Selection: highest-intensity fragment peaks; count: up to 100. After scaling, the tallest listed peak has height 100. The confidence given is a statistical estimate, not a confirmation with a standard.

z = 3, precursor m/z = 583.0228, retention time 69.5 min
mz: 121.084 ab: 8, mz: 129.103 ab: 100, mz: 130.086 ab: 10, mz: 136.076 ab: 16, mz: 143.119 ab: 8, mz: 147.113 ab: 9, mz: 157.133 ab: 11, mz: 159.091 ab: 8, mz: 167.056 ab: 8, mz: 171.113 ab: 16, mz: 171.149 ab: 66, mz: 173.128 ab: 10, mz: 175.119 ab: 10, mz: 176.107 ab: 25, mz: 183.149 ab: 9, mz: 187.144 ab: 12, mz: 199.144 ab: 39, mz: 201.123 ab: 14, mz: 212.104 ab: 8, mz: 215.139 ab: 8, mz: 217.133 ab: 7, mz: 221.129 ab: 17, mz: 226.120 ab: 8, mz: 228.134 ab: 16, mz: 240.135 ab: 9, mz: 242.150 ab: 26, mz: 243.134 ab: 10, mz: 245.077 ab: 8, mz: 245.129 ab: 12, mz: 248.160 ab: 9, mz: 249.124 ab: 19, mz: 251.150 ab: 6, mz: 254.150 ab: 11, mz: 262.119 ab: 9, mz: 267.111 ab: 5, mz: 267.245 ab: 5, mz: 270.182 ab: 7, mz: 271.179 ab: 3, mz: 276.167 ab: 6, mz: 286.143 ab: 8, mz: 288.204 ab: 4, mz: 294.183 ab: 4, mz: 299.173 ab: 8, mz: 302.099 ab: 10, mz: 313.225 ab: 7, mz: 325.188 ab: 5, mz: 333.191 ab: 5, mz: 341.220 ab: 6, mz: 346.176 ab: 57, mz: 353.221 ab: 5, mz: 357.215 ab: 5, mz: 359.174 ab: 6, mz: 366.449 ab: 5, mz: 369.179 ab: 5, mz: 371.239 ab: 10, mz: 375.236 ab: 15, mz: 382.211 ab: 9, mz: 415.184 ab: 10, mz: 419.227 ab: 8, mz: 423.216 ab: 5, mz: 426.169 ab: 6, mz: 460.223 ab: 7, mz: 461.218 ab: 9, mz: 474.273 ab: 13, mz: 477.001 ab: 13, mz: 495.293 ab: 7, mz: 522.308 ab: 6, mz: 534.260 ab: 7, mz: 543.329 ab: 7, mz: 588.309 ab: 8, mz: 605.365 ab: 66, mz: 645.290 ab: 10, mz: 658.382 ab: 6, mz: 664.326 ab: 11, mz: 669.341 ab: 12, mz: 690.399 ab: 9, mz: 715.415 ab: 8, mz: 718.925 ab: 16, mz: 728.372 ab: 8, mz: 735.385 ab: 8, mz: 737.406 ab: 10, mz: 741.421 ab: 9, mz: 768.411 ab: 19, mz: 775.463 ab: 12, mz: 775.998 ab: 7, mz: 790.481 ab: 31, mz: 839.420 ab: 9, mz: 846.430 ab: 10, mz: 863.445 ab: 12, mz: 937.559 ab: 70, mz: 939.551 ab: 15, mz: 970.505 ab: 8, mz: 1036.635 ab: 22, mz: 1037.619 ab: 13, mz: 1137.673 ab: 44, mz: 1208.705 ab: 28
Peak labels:
129.103,y1-H2O
130.086,y1-NH3
147.113,y1
171.149,a2
199.144,b2
228.134,internal-GAV
242.150,internal-IGA
248.160,y2
270.182,internal-VIG
294.183,y5-H2O++
299.173,internal-GAVA
333.191,internal-FGK
341.220,internal-VIGA
419.227,internal-ATVF
605.365,y5
790.481,y7
937.559,y8
939.551,b10-H2O
1036.635,y9
1137.673,y10
1208.705,y11
Likeliest peptide: VVIGAVATVFGKPFLTK
Assignment confidence: near certain, 99%
Molecular formula: C85H139N19O20; Error: +1.3 ppm; Intensity explained: 44%; Bonds covered: 9 of 16; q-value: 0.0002; Taxon: Candida albicans

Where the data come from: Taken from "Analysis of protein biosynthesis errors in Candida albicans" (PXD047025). Sample organism: Candida albicans. Glass-bead lysis, then 12% SDS-PAGE with 8 gel fractions per lane and in-gel tryptic digestion. C18 nanoLC with a 92 min gradient on a Q Exactive, DDA top-10 HCD. Reinjections used exclusion lists of the most abundant peptides. Sample details: strain: T0; genotype: wild type; material: cells; medium: YPD; time: exponential phase (OD 1.0-1.5). Digestion was done with trypsin. Spectra were acquired on Q Exactive.